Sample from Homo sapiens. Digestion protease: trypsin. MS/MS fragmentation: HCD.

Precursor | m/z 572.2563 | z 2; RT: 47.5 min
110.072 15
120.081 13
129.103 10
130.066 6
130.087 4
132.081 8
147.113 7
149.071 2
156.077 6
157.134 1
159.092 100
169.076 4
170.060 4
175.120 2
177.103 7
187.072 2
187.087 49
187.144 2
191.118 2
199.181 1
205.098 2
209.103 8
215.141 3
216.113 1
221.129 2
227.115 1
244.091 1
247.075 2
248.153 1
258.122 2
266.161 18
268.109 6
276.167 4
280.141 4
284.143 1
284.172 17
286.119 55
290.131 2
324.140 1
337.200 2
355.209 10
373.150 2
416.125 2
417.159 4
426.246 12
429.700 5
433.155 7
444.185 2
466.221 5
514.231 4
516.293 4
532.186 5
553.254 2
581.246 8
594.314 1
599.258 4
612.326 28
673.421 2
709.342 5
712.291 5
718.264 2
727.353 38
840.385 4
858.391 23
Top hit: [Acetyl]-GWMDWAAHK
Match confidence: 99%
Also possible: n/a
Modifications: acetylation on the N-terminus; Molecular formula: C53H70N14O13S; Mass error: +1.1 ppm; Share of listed intensity explained: 72%; Taxon: Homo sapiens; Precursor neutral mass: 1142.498 Da; Stretches of unproven order: G1-W2
Assigned peaks:
147.11: y1+
284.17: y2+
355.21: y3+
426.25: y4+
612.33: y5+
727.35: y6+
858.39: y7+
429.70: y7++
286.12: b2+
417.16: b3+
532.19: b4+
718.26: b5+
129.10: y1-H2O+
130.09: y1-NH3+
266.16: y2-H2O+
337.20: y3-H2O+
709.34: y6-H2O+
840.39: y7-H2O+
514.23: y8-NH3++
268.11: b2-H2O+
258.12: a2+
209.10: internal AH
247.08: internal MD
280.14: internal AAH
373.15: internal DWA
433.16: internal WMD
444.19: internal DWAA
466.22: internal WAAH
110.07: immonium H
159.09: immonium W